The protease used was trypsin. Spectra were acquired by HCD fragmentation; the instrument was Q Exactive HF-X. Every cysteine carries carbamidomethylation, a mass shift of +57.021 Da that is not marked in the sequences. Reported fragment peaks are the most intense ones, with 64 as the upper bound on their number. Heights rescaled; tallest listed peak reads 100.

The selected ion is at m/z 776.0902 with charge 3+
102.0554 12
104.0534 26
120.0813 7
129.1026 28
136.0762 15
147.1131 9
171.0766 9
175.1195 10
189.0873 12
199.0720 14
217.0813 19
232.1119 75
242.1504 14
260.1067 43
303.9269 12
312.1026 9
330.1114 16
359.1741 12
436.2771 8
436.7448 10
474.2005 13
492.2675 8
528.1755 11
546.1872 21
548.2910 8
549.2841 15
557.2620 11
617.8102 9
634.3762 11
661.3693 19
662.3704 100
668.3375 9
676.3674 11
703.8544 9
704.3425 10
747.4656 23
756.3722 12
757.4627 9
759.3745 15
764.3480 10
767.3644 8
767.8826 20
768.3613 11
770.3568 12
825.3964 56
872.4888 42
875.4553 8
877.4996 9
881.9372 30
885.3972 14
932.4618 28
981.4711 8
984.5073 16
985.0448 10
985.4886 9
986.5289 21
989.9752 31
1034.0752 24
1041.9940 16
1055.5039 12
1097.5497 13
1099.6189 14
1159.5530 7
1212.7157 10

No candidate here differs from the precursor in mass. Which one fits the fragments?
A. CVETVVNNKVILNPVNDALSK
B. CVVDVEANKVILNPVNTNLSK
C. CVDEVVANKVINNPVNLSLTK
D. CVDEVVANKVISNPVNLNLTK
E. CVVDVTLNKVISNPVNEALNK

(B)
Totals of matched b and y ions: 3 for A, 12 for B, 5 for C, 5 for D and 6 for E.

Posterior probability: 99%
Identified fragments: 102.06 immonium E, 129.10 y1-H2O, 147.11 y1, 232.11 a2, 260.11 b2, 359.17 b3, 436.74 y8^2, 474.20 b4, 676.37 y6, 872.49 y8, 877.50 y16^2, 986.53 y9, 1034.08 y19^2, 1097.55 b10-NH3, 1099.62 y10, 1212.72 y11